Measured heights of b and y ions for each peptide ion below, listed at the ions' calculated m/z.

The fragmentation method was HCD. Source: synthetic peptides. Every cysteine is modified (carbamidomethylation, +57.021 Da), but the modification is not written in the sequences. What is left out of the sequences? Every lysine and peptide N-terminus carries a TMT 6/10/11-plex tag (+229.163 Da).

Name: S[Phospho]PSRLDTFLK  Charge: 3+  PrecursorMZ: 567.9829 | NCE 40
369.181 220 b4^2
369.242 20 y4^2
376.276 999 y1
397.169 500 b1
483.236 340 b6^2
489.360 699 y2
607.294 30 b8^2
636.428 320 y3
653.390 769 y9^2
663.836 30 b9^2
737.476 649 y4
852.503 150 y5
965.587 120 y6

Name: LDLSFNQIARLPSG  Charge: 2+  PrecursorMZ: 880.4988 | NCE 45
260.124 280 y3
343.254 260 b1
373.208 50 y4
458.281 999 b2
529.309 70 y5
571.365 270 b3
600.346 80 y6
658.397 450 b4
713.430 30 y7
805.466 230 b5
841.489 70 y8
919.509 270 b6
955.532 40 y9
1047.567 170 b7
1160.651 40 b8
1189.632 80 y11
1231.688 40 b9
1302.716 160 y12

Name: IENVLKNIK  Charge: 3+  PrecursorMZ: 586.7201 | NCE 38
343.254 636 b1
376.276 999 y1
472.297 545 b2
480.834 363 y4^2
489.360 272 y2
537.376 454 y5^2
578.379 636 b6^2
603.403 636 y3
635.400 726 b7^2
643.932 545 y7^2
685.408 454 b4
691.942 363 b8^2
708.453 999 y8^2
798.492 272 b5
960.661 91 y4

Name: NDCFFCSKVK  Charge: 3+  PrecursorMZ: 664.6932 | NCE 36
344.213 240 b1
376.276 999 y1
416.805 100 y3^2
459.240 809 b2
460.321 160 y4^2
475.344 290 y2
540.336 160 y5^2
613.870 170 y6^2
619.271 220 b3
687.404 200 y7^2
759.368 330 b8^2
766.339 240 b4
767.420 699 y8^2
808.902 220 b9^2
824.933 300 y9^2
832.602 60 y3
913.408 190 b5
1073.438 90 b6
1079.665 170 y5
1160.470 60 b7
1226.733 110 y6
1373.802 30 y7

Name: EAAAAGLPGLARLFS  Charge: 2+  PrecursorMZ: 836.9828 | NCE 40
253.118 60 y2
359.213 929 b1
366.202 10 y3
430.250 659 b2
501.287 689 b3
522.303 60 y4
572.324 529 b4
593.341 60 y5
643.361 350 b5
654.385 260 b12^2
700.383 999 b6
706.425 20 y6
710.927 50 b13^2
763.446 40 y7
784.462 70 b14^2
813.467 669 b7
860.499 350 y8
967.541 90 b9
973.583 50 y9
1030.604 170 y10
1080.625 30 b10
1101.641 150 y11
1151.662 20 b11
1172.679 160 y12
1243.716 140 y13
1314.753 190 y14

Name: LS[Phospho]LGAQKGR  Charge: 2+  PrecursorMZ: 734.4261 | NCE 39
175.119 529 y1
232.140 170 y2
343.254 999 b1
423.261 110 y6^2
479.803 230 y7^2
510.253 50 b2
589.398 160 y3
717.457 110 y4
788.494 140 y5
845.515 500 y6
958.600 430 y7